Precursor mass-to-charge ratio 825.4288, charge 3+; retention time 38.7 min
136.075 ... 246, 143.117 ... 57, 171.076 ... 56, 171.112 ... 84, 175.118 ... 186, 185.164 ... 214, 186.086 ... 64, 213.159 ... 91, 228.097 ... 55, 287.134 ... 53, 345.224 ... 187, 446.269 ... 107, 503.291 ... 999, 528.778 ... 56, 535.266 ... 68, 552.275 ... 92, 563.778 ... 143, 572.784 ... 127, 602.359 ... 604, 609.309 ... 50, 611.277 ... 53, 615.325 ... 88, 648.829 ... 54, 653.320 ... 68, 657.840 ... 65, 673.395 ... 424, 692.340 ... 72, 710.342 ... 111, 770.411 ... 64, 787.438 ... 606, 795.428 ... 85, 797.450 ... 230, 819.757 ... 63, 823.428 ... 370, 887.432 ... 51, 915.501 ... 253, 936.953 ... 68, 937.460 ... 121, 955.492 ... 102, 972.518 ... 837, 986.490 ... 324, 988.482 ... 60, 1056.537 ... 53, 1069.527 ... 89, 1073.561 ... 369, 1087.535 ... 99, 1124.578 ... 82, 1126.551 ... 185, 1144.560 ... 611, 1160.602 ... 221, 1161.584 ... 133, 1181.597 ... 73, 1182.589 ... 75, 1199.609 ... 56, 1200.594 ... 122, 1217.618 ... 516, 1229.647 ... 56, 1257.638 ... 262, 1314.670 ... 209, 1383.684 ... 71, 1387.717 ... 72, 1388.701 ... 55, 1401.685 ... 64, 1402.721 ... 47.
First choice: VLSDHTGIYTGLGSTGQNAVGTGIR
Assignment confidence: secure, 99%
PTMs: none
Formula: C105H172N32O37
Theoretical neutral mass: 2473.2561 Da
Cleavages seen: 20 of 24
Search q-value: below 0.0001
Protein's organism: Caenorhabditis elegans
Measured neutral mass: 2473.265 Da
Order not fixed by the main ion series: V1-L2, S3-H5, G23-I24
Ion assignments: imm. Y 136.075, int(GI-CO) 143.117, int(GI) 171.112, y1 175.118, a2 185.164, int(GQ) 186.086, b2 213.159, int(TGQ) 287.134, y3 345.224, y4 446.269, y5 503.291, y11-NH3++ 528.778, b10-H2O++ 535.266, b5 552.275, b11-H2O++ 563.778, b11++ 572.784, y6 602.359, y13++ 609.309, b13-H2O++ 648.829, b6 653.320, b13++ 657.840, y7 673.395, b7-H2O 692.340, b7 710.342, y8-NH3 770.411, y8 787.438, a8 795.428, prec-NH3+++ 819.757, b8 823.428, y9 915.501, b19++ 936.953, b19++ M+1 937.460, y10-NH3 955.492, y10 972.518, b9 986.490, y11-NH3 1056.537, b10-H2O 1069.527, y11 1073.561, b10 1087.535, b11-H2O 1126.551, b11 1144.560, y12 1160.602, y13-H2O 1199.609, y13-NH3 1200.594, y13 1217.618, a12 1229.647, b12 1257.638, b13 1314.670, b14-H2O 1383.684, y15 1387.717, b14 1401.685

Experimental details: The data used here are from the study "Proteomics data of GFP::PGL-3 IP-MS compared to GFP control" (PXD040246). The sample was obtained from Caenorhabditis elegans. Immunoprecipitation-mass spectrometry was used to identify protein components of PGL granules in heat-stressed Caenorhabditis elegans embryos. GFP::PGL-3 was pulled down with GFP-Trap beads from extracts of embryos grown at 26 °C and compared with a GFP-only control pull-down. Sample conditions: material: embryos; treatment: heat stress (26 °C); extract: GFP-Trap immunoprecipitation. Digestion of the proteins employed trypsin. MS instrument: Orbitrap Exploris 480 | fragmentation: HCD.